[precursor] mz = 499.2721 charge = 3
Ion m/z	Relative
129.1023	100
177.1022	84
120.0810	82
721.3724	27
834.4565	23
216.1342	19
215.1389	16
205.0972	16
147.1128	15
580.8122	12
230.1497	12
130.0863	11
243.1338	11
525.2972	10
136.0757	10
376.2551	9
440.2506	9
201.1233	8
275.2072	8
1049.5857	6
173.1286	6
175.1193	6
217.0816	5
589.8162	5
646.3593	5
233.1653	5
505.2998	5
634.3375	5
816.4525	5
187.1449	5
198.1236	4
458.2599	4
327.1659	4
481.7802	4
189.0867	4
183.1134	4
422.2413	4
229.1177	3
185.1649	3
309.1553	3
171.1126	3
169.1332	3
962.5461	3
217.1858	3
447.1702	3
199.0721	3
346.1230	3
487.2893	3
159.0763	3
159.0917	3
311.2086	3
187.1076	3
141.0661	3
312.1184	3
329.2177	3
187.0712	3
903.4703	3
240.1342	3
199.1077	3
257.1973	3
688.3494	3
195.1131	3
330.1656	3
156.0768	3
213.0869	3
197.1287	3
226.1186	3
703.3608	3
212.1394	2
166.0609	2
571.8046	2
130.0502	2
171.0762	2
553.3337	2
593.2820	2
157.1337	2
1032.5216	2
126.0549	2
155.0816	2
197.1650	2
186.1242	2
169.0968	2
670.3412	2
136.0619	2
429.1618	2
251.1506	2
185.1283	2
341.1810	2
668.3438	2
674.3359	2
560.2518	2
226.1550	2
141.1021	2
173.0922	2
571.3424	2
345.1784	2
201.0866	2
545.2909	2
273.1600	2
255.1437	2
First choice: GFIESKLSEETKK
Chance of being right: 0.99
Chemical formula: C66H110N16O23
Precursor mass error: +1.0 ppm
Matched intensity: 78%
Cleavages seen: 11 of 12
Neutral mass: 1494.794 Da
Fragment assignments:
- F immonium, 120.0810
- y1-H2O, 129.1023
- y1-NH3, 130.0863
- y1, 147.1128
- LS-CO internal, 173.1286
- a2, 177.1022
- LS-H2O internal, 183.1134
- ES-CO internal, 189.0867
- SK-H2O internal, 198.1236
- ES-H2O internal, 199.0721
- LS internal, 201.1233
- b2, 205.0972
- TK-H2O internal, 212.1394
- IE-CO internal, 215.1389
- SK internal, 216.1342
- ES internal, 217.0816
- TK internal, 230.1497
- IE internal, 243.1338
- y2-H2O, 257.1973
- y2, 275.2072
- SKL-H2O internal, 311.2086
- ESK-H2O internal, 327.1659
- SKL internal, 329.2177
- IES internal, 330.1656
- ESK internal, 345.1784
- SEE internal, 346.1230
- y3, 376.2551
- SEET internal, 447.1702
- IESK internal, 458.2599
- y8²⁺, 481.7802
- y4-H2O, 487.2893
- y4, 505.2998
- y9²⁺, 525.2972
- y10-H2O²⁺, 580.8122
- y10²⁺, 589.8162
- y5, 634.3375
- y11²⁺, 646.3593
- y6-H2O, 703.3608
- y6, 721.3724
- y7-H2O, 816.4525
- y7, 834.4565
- y8, 962.5461
- y9, 1049.5857

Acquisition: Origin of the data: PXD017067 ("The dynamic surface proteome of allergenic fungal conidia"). Live conidia washed in ammonium bicarbonate, shaved with trypsin for 5 min, filtered and dried; secreted proteins purified by C4 SPE and digested. Nano-RSLC C18 reversed-phase, Q Exactive Plus/HF, positive mode, Top10 DDA with HCD. Recorded for this sample: organism: Alternaria alternata; material: resting conidia. Enzymatic digestion was performed using trypsin.